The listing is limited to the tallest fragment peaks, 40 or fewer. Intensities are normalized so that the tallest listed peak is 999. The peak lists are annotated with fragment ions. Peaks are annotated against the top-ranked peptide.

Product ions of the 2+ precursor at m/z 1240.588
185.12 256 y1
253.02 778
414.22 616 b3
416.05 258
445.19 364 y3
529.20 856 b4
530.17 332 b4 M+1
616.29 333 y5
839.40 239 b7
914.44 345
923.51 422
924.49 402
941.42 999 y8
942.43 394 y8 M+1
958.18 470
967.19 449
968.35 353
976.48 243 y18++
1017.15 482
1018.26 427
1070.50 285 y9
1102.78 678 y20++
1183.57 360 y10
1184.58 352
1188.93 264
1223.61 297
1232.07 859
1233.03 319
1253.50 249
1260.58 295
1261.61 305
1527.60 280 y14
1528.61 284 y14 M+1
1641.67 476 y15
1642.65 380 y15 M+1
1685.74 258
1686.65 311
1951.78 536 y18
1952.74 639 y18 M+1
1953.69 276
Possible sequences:
* LYHDPNVNGGTELEPVEGNPYR[+10.0083] (high, 99%)
PTMs: a heavy SILAC label on R22; Explained intensity: 51%; Backbone bonds with an ion: 11 of 21; Observed mass: 2479.161 Da

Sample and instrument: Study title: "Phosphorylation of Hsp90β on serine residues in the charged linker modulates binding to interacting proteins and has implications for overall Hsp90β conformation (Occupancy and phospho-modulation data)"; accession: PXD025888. Biological source: Homo sapiens. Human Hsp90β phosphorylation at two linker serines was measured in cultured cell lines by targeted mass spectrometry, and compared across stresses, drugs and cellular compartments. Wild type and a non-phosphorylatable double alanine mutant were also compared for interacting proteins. The spectra were recorded on Orbitrap Fusion. Expect fragment mass errors of up to 0.5 m/z.